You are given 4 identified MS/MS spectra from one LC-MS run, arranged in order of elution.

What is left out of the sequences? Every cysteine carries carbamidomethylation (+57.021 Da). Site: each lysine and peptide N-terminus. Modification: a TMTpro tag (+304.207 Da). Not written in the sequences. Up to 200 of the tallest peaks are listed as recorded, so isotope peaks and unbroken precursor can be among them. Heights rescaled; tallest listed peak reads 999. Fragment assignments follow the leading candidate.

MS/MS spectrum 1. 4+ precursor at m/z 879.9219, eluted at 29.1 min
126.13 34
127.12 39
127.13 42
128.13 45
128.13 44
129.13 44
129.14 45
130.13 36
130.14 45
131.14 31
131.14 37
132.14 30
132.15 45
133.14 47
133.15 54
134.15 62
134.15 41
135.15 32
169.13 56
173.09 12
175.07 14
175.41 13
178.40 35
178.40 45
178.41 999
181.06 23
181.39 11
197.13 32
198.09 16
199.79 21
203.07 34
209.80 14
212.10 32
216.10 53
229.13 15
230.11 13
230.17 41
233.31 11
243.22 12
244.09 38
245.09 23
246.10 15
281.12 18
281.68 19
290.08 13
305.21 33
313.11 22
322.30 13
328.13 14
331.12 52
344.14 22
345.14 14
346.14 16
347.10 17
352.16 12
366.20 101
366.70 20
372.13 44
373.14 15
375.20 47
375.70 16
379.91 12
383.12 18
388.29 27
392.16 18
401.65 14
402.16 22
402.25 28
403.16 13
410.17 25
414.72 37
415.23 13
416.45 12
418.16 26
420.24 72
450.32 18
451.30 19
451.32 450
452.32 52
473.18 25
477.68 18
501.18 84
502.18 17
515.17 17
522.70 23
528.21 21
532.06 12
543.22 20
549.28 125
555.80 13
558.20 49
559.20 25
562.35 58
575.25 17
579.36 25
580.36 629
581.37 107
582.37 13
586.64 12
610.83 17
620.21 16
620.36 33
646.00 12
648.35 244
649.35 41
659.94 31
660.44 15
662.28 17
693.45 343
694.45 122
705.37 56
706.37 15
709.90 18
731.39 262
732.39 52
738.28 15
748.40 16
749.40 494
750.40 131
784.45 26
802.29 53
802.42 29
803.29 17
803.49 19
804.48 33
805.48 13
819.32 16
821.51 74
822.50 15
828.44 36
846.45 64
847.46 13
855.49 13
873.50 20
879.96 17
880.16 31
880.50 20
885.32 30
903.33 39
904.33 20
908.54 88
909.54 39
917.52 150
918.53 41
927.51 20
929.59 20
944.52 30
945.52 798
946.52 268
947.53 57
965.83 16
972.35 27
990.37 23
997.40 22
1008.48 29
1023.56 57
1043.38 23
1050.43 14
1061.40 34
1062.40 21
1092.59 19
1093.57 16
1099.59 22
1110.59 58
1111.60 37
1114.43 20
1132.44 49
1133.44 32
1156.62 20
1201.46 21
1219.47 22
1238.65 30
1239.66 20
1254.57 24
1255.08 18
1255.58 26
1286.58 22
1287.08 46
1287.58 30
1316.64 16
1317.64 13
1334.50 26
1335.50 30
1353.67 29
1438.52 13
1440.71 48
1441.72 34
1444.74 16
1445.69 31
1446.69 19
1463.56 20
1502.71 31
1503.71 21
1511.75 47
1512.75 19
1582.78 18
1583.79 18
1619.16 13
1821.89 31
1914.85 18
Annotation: 451.32 [y1 +K] | 580.36 [y2 +E] | 693.45 [y3 +L] | 821.51 [y4 +Q] | 908.54 [y5 +S] | 1023.56 [y6 +D] | 1110.59 [y7 +S] | 555.80 [y7^2] | 1238.65 [y8 +Q] | 1353.67 [y9 +D] | 1440.71 [y10 +S] | 1511.75 [y11 +A] | 1582.78 [y12 +A] | 1286.58 [y22^2] | 420.24 [b1 +D] | 549.28 [b2 +E] | 648.35 [b3 +V] | 749.40 [b4 +T] | 846.45 [b5 +P] | 945.52 [b6 +V] | 1099.59 [b8 +PG] | 1156.62 [b9 +G] | 1316.64 [b10 +C] | 1445.69 [b11 +E] | 1502.71 [b12 +G] | 562.35 [y2-18] | 281.68 [y2-18^2] | 803.49 [y4-18] | 804.48 [y4-17] | 402.25 [y4-18^2] | 1092.59 [y7-18] | 1093.57 [y7-17] | 610.83 [y8-18^2] | 1254.57 [y22-64^2] | 731.39 [b4-18] | 828.44 [b5-18] | 927.51 [b6-18] | 620.36 [a3] | 917.52 [a6] | 169.13 [internal PV-28] | 175.07 [internal SD-28] | 197.13 [internal PV] | 198.09 [internal QS-18] | 203.07 [internal SD] | 212.10 [internal PGG] | 216.10 [internal QS] | 230.11 [internal SAA] | 244.09 [internal DQ] | 245.09 [internal PM(ox)] | 290.08 [internal CE] | 313.11 [internal SDQ-18] | 328.13 [internal PM(ox)T-18] | 331.12 [internal SDQ] | 345.14 [internal AASD] | 346.14 [internal PM(ox)T] | 347.10 [internal GCE] | 372.13 [internal PGGC] | 402.16 [internal ASDQ] | 403.16 [internal GPM(ox)T] | 418.16 [internal SDQS] | 501.18 [internal PGGCE] | 558.20 [internal PGGCEG] | 575.25 [internal PM(ox)TSAA] | 305.21 [intact tag] | 126.13 [tag reporter] | 127.12 [tag reporter] | 127.13 [tag reporter] | 128.13 [tag reporter] | 128.13 [tag reporter] | 129.13 [tag reporter] | 129.14 [tag reporter] | 130.13 [tag reporter] | 130.14 [tag reporter] | 131.14 [tag reporter] | 131.14 [tag reporter] | 132.14 [tag reporter] | 132.15 [tag reporter] | 133.14 [tag reporter] | 133.15 [tag reporter] | 134.15 [tag reporter] | 134.15 [tag reporter] | 135.15 [tag reporter] | 373.14 [internal PGGC 13C] | 452.32 [y1 13C] | 502.18 [internal PGGCE 13C] | 559.20 [internal PGGCEG 13C] | 581.37 [y2 13C] | 582.37 [y2 13C2] | 649.35 [b3 13C] | 694.45 [y3 13C] | 732.39 [b4-18 13C] | 750.40 [b4 13C] | 805.48 [y4-17 13C] | 822.50 [y4 13C] | 847.46 [b5 13C] | 909.54 [y5 13C] | 918.53 [a6 13C] | 946.52 [b6 13C] | 947.53 [b6 13C2] | 1111.60 [y7 13C] | 1239.66 [y8 13C] | 1255.08 [y22-64^2 13C] | 1255.58 [y22-64^2 13C2] | 1287.08 [y22^2 13C] | 1287.58 [y22^2 13C2] | 1317.64 [b10 13C] | 1441.72 [y10 13C] | 1446.69 [b11 13C] | 1503.71 [b12 13C] | 1512.75 [y11 13C] | 1583.79 [y12 13C]
Proposed sequence: DEVTPVPGGCEGPM(ox)TSAASDQSDSQLEK (confidence 99%)
Source protein: Biorientation of chromosomes in cell division protein 1-like 1 (BOD1L1, Q8NFC6)
Residues whose order the peaks leave open: P7-G8, P13-S16

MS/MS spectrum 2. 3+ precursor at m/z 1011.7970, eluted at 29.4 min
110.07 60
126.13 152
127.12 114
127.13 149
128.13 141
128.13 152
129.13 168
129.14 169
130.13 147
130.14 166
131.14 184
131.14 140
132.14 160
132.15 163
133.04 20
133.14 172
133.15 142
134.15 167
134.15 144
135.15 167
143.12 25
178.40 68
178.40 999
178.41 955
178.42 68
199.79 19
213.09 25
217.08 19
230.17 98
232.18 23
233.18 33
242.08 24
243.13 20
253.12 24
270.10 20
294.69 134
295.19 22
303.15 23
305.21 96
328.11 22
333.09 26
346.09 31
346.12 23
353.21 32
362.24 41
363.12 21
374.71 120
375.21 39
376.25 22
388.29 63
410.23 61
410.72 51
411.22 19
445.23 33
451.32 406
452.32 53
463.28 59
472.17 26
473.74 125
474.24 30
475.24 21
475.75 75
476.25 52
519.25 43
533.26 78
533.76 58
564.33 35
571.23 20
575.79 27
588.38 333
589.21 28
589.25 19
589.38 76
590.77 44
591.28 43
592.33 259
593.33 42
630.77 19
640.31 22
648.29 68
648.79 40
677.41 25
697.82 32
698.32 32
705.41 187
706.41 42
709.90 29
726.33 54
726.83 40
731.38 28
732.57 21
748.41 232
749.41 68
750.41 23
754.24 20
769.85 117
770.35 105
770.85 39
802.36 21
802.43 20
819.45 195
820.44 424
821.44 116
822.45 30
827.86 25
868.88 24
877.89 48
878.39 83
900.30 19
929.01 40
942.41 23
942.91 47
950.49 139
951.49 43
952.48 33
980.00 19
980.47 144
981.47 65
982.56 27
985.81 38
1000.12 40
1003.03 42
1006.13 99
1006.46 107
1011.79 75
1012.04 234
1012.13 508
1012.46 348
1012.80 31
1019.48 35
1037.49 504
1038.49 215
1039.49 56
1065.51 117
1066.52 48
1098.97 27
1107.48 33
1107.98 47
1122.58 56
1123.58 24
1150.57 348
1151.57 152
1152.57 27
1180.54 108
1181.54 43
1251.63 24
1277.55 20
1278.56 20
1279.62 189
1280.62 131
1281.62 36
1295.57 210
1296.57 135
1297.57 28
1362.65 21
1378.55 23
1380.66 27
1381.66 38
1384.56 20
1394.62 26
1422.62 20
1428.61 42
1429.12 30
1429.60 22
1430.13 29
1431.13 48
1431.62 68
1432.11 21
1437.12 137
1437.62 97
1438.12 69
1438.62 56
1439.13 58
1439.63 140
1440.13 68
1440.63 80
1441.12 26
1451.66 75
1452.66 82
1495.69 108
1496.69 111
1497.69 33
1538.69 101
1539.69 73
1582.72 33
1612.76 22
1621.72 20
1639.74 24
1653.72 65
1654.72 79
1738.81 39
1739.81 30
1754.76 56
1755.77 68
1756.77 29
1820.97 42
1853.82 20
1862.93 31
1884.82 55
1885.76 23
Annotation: 451.32 [y1 +K] | 588.38 [y2 +H] | 294.69 [y2^2] | 748.41 [y3 +C] | 374.71 [y3^2] | 819.45 [y4 +A] | 410.23 [y4^2] | 950.49 [y5 +M] | 475.75 [y5^2] | 1065.51 [y6 +D] | 533.26 [y6^2] | 1180.54 [y7 +D] | 590.77 [y7^2] | 1295.57 [y8 +D] | 648.29 [y8^2] | 1394.62 [y9 +V] | 697.82 [y9^2] | 1451.66 [y10 +G] | 726.33 [y10^2] | 1538.69 [y11 +S] | 769.85 [y11^2] | 1653.72 [y12 +D] | 1754.76 [y13 +T] | 877.89 [y13^2] | 942.41 [y14^2 +E] | 1107.48 [y17^2 +CGI] | 362.24 [b1 +G] | 463.28 [b2 +T] | 592.33 [b3 +E] | 705.41 [b4 +L] | 820.44 [b5 +D] | 980.47 [b6 +C] | 1037.49 [b7 +G] | 1150.57 [b8 +I] | 1279.62 [b9 +E] | 1380.66 [b10 +T] | 1495.69 [b11 +D] | 1582.72 [b12 +S] | 1639.74 [b13 +G] | 1738.81 [b14 +V] | 1853.82 [b15 +D] | 731.38 [y3-17] | 1277.55 [y8-18] | 868.88 [y13-18^2] | 1098.97 [y17-17^2] | 802.43 [b5-18] | 1019.48 [b7-18] | 1362.65 [b10-18] | 1621.72 [b13-18] | 564.33 [a3] | 677.41 [a4] | 1122.58 [a8] | 1251.63 [a9] | 1006.13 [p-17^3] | 1011.79 [p^3] | 217.08 [internal TD] | 243.13 [internal EL] | 328.11 [internal ETD-18] | 333.09 [internal DCG] | 346.09 [internal DDD] | 346.12 [internal ETD] | 363.12 [internal MAC] | 110.07 [H immonium] | 133.04 [C(cam) immonium] | 305.21 [intact tag] | 126.13 [tag reporter] | 127.12 [tag reporter] | 127.13 [tag reporter] | 128.13 [tag reporter] | 128.13 [tag reporter] | 129.13 [tag reporter] | 129.14 [tag reporter] | 130.13 [tag reporter] | 130.14 [tag reporter] | 131.14 [tag reporter] | 131.14 [tag reporter] | 132.14 [tag reporter] | 132.15 [tag reporter] | 133.14 [tag reporter] | 133.15 [tag reporter] | 134.15 [tag reporter] | 134.15 [tag reporter] | 135.15 [tag reporter] | 295.19 [y2^2 13C] | 375.21 [y3^2 13C] | 452.32 [y1 13C] | 476.25 [y5^2 13C] | 533.76 [y6^2 13C] | 589.38 [y2 13C] | 591.28 [y7^2 13C] | 593.33 [b3 13C] | 648.79 [y8^2 13C] | 698.32 [y9^2 13C] | 706.41 [b4 13C] | 726.83 [y10^2 13C] | 749.41 [y3 13C] | 770.35 [y11^2 13C] | 770.85 [y11^2 13C2] | 821.44 [b5 13C] | 822.45 [b5 13C2] | 878.39 [y13^2 13C] | 942.91 [y14^2 13C] | 951.49 [y5 13C] | 981.47 [b6 13C] | 1006.46 [p-17^3 13C] | 1038.49 [b7 13C] | 1039.49 [b7 13C2] | 1066.52 [y6 13C] | 1107.98 [y17^2 13C] | 1123.58 [a8 13C] | 1151.57 [b8 13C] | 1152.57 [b8 13C2] | 1181.54 [y7 13C] | 1278.56 [y8-18 13C] | 1280.62 [b9 13C] | 1281.62 [b9 13C2] | 1296.57 [y8 13C] | 1297.57 [y8 13C2] | 1381.66 [b10 13C] | 1452.66 [y10 13C] | 1496.69 [b11 13C] | 1497.69 [b11 13C2] | 1539.69 [y11 13C] | 1654.72 [y12 13C] | 1739.81 [b14 13C] | 1755.77 [y13 13C] | 1756.77 [y13 13C2]
Proposed sequence: GTELDCGIETDSGVDDDMACHK (confidence 99%)
Source protein: Caspase-3 (CASP3, P42574)
Residues whose order the peaks leave open: none

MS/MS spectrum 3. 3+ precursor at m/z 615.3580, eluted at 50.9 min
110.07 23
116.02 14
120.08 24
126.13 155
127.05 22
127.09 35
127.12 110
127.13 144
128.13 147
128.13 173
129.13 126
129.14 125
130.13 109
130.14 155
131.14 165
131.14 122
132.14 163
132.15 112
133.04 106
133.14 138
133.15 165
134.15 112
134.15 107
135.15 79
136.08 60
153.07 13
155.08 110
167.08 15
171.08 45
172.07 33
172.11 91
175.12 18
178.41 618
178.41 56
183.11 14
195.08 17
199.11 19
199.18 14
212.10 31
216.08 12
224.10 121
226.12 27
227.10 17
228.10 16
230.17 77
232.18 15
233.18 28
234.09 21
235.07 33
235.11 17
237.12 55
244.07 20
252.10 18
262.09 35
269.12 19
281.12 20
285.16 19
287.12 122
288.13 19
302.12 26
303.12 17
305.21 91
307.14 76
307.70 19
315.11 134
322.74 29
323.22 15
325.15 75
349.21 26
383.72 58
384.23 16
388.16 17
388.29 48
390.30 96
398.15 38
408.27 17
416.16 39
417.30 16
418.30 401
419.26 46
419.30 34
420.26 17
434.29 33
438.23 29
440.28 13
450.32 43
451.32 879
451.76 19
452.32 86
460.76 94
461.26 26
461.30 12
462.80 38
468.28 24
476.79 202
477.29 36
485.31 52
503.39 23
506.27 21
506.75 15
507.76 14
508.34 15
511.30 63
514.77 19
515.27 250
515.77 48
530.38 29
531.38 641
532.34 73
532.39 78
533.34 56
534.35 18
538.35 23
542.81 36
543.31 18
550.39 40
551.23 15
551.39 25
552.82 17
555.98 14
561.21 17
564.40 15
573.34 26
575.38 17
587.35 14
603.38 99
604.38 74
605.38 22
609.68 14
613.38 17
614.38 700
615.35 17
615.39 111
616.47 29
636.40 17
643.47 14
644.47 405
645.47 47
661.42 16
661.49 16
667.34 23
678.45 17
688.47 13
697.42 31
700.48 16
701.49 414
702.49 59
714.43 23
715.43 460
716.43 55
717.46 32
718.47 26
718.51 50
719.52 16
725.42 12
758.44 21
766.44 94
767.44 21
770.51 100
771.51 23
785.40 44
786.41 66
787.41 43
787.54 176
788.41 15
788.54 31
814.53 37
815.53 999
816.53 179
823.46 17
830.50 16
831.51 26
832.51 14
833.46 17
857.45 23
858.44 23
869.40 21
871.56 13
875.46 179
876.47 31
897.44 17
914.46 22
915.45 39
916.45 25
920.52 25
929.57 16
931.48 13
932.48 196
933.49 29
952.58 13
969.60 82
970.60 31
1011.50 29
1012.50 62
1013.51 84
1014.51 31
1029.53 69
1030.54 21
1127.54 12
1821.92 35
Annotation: 451.32 [y1 +K] | 307.70 [y2^2 +Y] | 715.43 [y3 +T] | 875.46 [y4 +C] | 438.23 [y4^2] | 932.48 [y5 +G] | 1029.53 [y6 +P] | 515.27 [y6^2] | 418.30 [b1 +I] | 531.38 [b2 +L] | 644.47 [b3 +I] | 701.49 [b4 +G] | 815.53 [b5 +N] | 969.60 [b7 +PG] | 697.42 [y3-18] | 349.21 [y3-18^2] | 857.45 [y4-18] | 858.44 [y4-17] | 914.46 [y5-18] | 915.45 [y5-17] | 1012.50 [y6-17] | 506.27 [y6-18^2] | 506.75 [y6-17^2] | 952.58 [b7-17] | 390.30 [a1] | 503.39 [a2] | 787.54 [a5] | 609.68 [p-17^3] | 127.09 [internal PG-28] | 155.08 [internal PG] | 172.07 [internal GN] | 212.10 [internal NP] | 234.09 [internal CT-28] | 244.07 [internal CT-18] | 262.09 [internal CT] | 269.12 [internal GNP] | 285.16 [internal IGN] | 315.11 [internal PGC] | 416.16 [internal PGCT] | 133.04 [C(cam) immonium] | 136.08 [Y immonium] | 305.21 [intact tag] | 126.13 [tag reporter] | 127.12 [tag reporter] | 127.13 [tag reporter] | 128.13 [tag reporter] | 128.13 [tag reporter] | 129.13 [tag reporter] | 129.14 [tag reporter] | 130.13 [tag reporter] | 130.14 [tag reporter] | 131.14 [tag reporter] | 131.14 [tag reporter] | 132.14 [tag reporter] | 132.15 [tag reporter] | 133.14 [tag reporter] | 133.15 [tag reporter] | 134.15 [tag reporter] | 134.15 [tag reporter] | 135.15 [tag reporter] | 419.30 [b1 13C] | 452.32 [y1 13C] | 515.77 [y6^2 13C] | 532.39 [b2 13C] | 645.47 [b3 13C] | 702.49 [b4 13C] | 716.43 [y3 13C] | 788.54 [a5 13C] | 816.53 [b5 13C] | 876.47 [y4 13C] | 916.45 [y5-17 13C] | 933.49 [y5 13C] | 970.60 [b7 13C] | 1030.54 [y6 13C]
Proposed sequence: ILIGNPGCTYK (confidence 99%)
Source protein: Alpha-ketoglutarate-dependent dioxygenase FTO (FTO, Q9C0B1)
Residues whose order the peaks leave open: none

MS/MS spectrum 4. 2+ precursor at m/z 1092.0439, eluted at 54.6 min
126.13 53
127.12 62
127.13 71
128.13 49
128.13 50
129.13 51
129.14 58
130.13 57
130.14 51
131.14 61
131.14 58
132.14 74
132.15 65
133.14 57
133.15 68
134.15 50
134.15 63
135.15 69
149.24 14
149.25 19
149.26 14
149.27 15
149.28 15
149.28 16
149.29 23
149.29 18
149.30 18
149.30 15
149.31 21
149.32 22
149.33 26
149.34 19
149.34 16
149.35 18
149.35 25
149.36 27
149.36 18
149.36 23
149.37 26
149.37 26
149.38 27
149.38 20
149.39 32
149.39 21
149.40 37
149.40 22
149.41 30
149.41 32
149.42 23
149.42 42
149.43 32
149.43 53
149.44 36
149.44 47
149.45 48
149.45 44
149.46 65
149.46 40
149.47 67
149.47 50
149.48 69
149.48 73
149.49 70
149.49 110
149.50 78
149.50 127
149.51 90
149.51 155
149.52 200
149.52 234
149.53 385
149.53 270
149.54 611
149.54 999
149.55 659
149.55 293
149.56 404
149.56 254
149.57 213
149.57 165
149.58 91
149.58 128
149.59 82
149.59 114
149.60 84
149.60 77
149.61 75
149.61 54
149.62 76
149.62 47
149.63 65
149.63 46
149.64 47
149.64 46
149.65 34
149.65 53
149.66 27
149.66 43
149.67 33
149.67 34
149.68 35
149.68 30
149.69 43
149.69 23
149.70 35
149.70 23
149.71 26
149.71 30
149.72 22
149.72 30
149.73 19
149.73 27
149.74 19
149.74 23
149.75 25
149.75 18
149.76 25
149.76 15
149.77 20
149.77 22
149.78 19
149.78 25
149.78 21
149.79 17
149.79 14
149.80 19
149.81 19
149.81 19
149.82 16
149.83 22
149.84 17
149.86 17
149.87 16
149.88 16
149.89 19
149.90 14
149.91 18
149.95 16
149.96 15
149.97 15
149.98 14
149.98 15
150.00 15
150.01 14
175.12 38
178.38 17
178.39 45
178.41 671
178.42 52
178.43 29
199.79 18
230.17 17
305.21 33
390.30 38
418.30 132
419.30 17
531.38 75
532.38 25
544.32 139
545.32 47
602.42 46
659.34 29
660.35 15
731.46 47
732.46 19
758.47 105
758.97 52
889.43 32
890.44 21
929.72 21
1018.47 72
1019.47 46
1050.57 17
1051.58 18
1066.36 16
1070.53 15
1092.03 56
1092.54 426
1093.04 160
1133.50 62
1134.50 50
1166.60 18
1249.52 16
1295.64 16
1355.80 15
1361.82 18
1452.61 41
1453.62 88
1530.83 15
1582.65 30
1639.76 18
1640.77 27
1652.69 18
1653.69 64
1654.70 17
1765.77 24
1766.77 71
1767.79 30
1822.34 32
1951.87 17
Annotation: 175.12 [y1 +R] | 544.32 [y4 +QQL] | 659.34 [y5 +D] | 889.43 [y7 +TE] | 1018.47 [y8 +E] | 1133.50 [y9 +D] | 1452.61 [y12 +GFD] | 1652.69 [y14 +AE] | 1765.77 [y15 +L] | 418.30 [b1 +L] | 531.38 [b2 +L] | 602.42 [b3 +A] | 731.46 [b4 +E] | 1050.57 [b7 +GFD] | 1639.76 [b12] | 390.30 [a1] | 1092.03 [p^2] | 305.21 [intact tag] | 126.13 [tag reporter] | 127.12 [tag reporter] | 127.13 [tag reporter] | 128.13 [tag reporter] | 128.13 [tag reporter] | 129.13 [tag reporter] | 129.14 [tag reporter] | 130.13 [tag reporter] | 130.14 [tag reporter] | 131.14 [tag reporter] | 131.14 [tag reporter] | 132.14 [tag reporter] | 132.15 [tag reporter] | 133.14 [tag reporter] | 133.15 [tag reporter] | 134.15 [tag reporter] | 134.15 [tag reporter] | 135.15 [tag reporter] | 419.30 [b1 13C] | 532.38 [b2 13C] | 545.32 [y4 13C] | 660.35 [y5 13C] | 732.46 [b4 13C] | 890.44 [y7 13C] | 1019.47 [y8 13C] | 1051.58 [b7 13C] | 1134.50 [y9 13C] | 1640.77 [b12 13C]
Proposed sequence: LLAEGFDDETEDQQLR (confidence 90%)
Source protein: AP-4 complex subunit epsilon-1 (AP4E1, Q9UPM8)
Residues whose order the peaks leave open: G5-D7, T10-E11, Q13-L15

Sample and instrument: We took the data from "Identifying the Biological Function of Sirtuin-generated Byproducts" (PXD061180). Sample from Homo sapiens. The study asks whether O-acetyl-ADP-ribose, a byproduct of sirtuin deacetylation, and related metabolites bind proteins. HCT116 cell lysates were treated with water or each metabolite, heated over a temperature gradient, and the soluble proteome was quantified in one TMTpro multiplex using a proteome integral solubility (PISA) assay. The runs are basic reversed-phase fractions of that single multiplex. enzyme=trypsin. Instrument = Orbitrap Fusion Lumos; fragmentation = HCD.